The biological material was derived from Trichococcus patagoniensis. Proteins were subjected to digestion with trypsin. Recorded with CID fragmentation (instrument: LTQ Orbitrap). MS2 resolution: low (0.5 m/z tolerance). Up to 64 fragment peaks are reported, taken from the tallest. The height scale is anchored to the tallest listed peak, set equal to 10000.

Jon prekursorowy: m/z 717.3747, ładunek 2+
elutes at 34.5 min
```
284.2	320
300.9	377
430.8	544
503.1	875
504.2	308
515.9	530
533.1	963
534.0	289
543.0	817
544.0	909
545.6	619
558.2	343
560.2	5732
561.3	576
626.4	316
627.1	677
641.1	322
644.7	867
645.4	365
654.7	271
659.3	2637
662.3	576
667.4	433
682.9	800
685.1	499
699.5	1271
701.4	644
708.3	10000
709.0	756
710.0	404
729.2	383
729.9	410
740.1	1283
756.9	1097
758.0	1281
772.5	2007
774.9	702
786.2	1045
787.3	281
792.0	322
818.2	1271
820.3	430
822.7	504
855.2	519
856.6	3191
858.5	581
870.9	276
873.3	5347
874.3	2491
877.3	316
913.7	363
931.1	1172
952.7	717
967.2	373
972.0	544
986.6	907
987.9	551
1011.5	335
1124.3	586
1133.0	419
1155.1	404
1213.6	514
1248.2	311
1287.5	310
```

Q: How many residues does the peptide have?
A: 15 residues long.

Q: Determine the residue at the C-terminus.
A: Lysine (K).

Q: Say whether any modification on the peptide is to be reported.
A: Modifications to report: none.

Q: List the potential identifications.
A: QGDFITLVGGNGAGK
Certainty: 99%

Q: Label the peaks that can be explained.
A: 300.9 -> b3, 503.1 -> y6, 504.2 -> y6 iso1, 533.1 -> a5, 543.0 -> b5-H2O or y7-NH3, 544.0 -> b5-NH3, 560.2 -> y7, 659.3 -> y8, 662.3 -> b6, 708.3 -> precursor-H2O 2+, 772.5 -> y9, 873.3 -> y10, 986.6 -> y11, 1213.6 -> b13-NH3